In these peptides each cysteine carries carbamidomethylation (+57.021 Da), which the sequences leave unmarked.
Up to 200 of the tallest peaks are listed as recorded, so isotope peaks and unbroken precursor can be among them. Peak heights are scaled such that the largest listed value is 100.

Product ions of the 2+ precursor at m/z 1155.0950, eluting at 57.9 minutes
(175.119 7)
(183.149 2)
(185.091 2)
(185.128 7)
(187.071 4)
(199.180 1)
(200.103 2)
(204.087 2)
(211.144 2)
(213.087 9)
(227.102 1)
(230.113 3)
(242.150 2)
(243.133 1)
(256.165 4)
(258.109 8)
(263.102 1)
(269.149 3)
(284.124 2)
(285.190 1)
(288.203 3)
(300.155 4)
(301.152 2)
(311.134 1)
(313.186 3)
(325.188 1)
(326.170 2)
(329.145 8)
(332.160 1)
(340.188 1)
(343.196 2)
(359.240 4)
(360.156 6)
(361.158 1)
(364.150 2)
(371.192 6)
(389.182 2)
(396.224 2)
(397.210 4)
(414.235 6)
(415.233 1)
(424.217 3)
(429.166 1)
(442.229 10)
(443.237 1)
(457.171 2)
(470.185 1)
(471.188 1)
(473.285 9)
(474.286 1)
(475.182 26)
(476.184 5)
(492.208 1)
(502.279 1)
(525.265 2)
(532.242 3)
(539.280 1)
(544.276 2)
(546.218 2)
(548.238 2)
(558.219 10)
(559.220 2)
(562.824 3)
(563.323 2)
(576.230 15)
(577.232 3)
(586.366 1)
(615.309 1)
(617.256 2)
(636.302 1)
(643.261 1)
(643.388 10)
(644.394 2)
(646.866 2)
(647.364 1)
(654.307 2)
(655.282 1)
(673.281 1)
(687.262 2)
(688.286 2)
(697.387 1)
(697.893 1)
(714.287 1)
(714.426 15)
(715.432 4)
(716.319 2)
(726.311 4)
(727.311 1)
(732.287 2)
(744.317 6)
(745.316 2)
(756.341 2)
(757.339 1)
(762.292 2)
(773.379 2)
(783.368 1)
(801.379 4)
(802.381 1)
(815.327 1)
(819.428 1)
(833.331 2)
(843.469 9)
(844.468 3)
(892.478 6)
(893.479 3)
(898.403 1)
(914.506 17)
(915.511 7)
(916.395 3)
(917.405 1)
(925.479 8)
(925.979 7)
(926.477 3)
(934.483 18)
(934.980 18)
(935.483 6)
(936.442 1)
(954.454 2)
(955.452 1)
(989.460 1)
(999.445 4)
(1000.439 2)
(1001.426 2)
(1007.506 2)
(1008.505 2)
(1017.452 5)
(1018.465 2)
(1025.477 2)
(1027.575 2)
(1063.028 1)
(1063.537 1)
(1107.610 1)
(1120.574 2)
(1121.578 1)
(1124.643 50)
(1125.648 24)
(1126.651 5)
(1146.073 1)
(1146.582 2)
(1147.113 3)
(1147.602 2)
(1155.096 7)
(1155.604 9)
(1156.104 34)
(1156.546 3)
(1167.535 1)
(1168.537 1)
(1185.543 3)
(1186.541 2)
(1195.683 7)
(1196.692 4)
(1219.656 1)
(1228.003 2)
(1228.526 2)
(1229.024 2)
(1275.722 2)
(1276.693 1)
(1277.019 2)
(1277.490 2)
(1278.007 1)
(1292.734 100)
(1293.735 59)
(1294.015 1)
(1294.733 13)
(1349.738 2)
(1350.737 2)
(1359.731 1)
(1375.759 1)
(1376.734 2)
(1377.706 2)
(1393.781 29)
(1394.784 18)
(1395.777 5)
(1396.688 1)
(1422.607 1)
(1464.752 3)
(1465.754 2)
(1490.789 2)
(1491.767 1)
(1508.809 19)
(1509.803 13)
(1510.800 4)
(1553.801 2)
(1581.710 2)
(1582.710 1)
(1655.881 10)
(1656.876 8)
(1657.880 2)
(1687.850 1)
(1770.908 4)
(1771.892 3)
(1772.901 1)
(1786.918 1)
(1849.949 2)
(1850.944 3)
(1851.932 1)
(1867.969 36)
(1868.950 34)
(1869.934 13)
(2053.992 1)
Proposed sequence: LAAGEPDFDTPAPIAEAGINAIR [secure]
Monoisotopic mass: 2308.1699 Da
Error: +2.4 ppm
Backbone bonds with an ion: 20 of 22
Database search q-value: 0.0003
Residues whose order the peaks leave open: L1-A2, P13-I14
Annotation:
y(1) 175.119
y(2) 288.203
y(3) 359.240
y(4) 473.285
y(5) 586.366
y(6) 643.388
y(7) 714.426
y(8) 843.469
y(9) 914.506
y(11) 1124.643
y(11)++ 562.824
y(12) 1195.683
y(13) 1292.734
y(13)++ 646.866
y(14) 1393.781
y(14)++ 697.387
y(15) 1508.809
y(16) 1655.881
y(17) 1770.908
y(18) 1867.969
y(18)++ 934.483
y(21)++ 1063.028
b(2) 185.128
b(3) 256.165
b(4) 313.186
b(5) 442.229
b(6) 539.280
b(7) 654.307
b(8) 801.379
b(10) 1017.452
b(12) 1185.543
y(11)-NH3 1107.610
y(14)-H2O 1375.759
y(15)-H2O 1490.789
y(18)-H2O 1849.949
y(18)-NH3 1850.944
y(18)-H2O++ 925.479
b(5)-H2O 424.217
b(7)-H2O 636.302
b(8)-H2O 783.368
b(9)-H2O 898.403
b(10)-H2O 999.445
b(12)-H2O 1167.535
a(4) 285.190
a(5) 414.235
a(8) 773.379
a(10) 989.460
parent-NH3++ 1146.582
parent++ 1155.096
PI-CO internal 183.149
PD-CO internal 185.091
GE internal 187.071
AAG internal 200.103
PI internal 211.144
PD internal 213.087
EP internal 227.102
AGI internal 242.150
AGE internal 258.109
DF internal 263.102
GEP internal 284.124
AAGE internal 329.145
PDF internal 360.156
FDT internal 364.150
EAGI internal 371.192
PDFD internal 475.182
PDFDT internal 576.230
PDFDTP internal 673.281
PDF internal 13C 361.158
b(5) 13C 443.237
y(4) 13C 474.286
PDFD internal 13C 476.184
y(11)++ 13C 563.323
PDFDT internal 13C 577.232
y(6) 13C 644.394
y(13)++ 13C 647.364
y(14)++ 13C 697.893
y(7) 13C 715.432
b(8) 13C 802.381
y(8) 13C 844.468
y(9) 13C 915.511
y(18)-H2O++ 13C 925.979
y(18)-H2O++ 13C2 926.477
y(18)++ 13C 934.980
y(18)++ 13C2 935.483
y(21)++ 13C 1063.537
y(11) 13C 1125.648
y(11) 13C2 1126.651
parent++ 13C 1155.604
b(12)-H2O 13C 1168.537
b(12) 13C 1186.541
y(12) 13C 1196.692
y(13) 13C 1293.735
y(13) 13C2 1294.733
y(14) 13C 1394.784
y(14) 13C2 1395.777
y(15) 13C 1509.803
y(15) 13C2 1510.800
y(16) 13C 1656.876
y(16) 13C2 1657.880
y(18)-NH3 13C 1851.932

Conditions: For digestion, trypsin was used. The measurements were made on Q Exactive HF.